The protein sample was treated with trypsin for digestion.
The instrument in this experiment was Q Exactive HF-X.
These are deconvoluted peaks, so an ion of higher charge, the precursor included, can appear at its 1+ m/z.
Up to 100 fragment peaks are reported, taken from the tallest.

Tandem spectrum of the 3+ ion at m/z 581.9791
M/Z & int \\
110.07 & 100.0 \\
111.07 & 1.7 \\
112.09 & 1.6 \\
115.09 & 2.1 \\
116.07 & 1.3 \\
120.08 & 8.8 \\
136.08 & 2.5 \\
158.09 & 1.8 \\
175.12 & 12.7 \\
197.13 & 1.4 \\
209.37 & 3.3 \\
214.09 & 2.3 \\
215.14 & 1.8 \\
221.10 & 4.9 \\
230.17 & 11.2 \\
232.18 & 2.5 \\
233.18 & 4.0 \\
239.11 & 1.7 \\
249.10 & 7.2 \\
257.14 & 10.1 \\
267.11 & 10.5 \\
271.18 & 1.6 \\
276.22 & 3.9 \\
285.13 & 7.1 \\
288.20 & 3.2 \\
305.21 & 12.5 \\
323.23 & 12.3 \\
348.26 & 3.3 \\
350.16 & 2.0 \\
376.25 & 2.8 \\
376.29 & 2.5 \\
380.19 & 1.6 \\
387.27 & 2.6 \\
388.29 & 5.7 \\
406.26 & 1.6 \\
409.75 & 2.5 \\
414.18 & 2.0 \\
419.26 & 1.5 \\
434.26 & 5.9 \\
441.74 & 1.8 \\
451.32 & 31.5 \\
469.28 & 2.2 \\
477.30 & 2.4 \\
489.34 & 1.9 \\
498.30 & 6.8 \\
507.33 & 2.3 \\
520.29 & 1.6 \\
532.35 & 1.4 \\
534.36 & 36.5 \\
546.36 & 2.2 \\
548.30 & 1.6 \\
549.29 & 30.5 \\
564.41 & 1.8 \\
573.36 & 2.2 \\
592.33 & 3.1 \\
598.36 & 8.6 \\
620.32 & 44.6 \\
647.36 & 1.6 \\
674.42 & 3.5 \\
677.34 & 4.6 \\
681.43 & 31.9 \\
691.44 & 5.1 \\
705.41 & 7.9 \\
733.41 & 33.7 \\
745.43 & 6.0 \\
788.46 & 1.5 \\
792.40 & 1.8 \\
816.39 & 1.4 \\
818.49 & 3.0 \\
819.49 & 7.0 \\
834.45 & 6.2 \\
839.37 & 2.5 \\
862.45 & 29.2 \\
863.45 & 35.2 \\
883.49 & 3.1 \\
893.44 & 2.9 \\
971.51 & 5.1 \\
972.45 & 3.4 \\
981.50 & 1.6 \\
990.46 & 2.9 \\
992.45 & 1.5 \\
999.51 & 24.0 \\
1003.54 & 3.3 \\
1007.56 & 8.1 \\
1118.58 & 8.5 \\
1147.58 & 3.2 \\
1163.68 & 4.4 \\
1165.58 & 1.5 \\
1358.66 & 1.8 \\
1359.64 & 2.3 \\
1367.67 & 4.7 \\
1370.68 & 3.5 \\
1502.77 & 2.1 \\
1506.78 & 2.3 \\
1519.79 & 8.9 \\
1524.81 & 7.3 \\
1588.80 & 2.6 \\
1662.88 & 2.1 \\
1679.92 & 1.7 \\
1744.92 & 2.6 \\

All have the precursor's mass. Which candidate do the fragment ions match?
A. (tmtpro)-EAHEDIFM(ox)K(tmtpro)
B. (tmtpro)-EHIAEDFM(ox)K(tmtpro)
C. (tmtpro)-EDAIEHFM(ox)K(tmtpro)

Option C: (tmtpro)-EDAIEHFM(ox)K(tmtpro). How many b and y ions match? 6 for A, 5 for B and 10 for C.

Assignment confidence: 0.99
Interpreted peaks: Imm-H 110.07, Imm-F 120.08, int EH-CO 239.11, int EH-H2O 249.10, int HF-CO 257.14, int EH 267.11, int HF 285.13, cleaved tag 305.21, int IEH 380.19, a(1) 406.26, y(4)-CH4SO^2 409.75, int EHF 414.18, b(1) 434.26, y(4)^2 441.74, y(1) 451.32, y(2)-CH4SO 534.36, b(2) 549.29, a(3) 592.33, y(2) 598.36, b(3) 620.32, y(3)-CH4SO 681.43, a(4) 705.41, b(4) 733.41, y(3) 745.43, y(4)-CH4SO 818.49, a(5) 834.45, b(5) 862.45, a(6) 971.51, b(6)-H2O 981.50, b(6) 999.51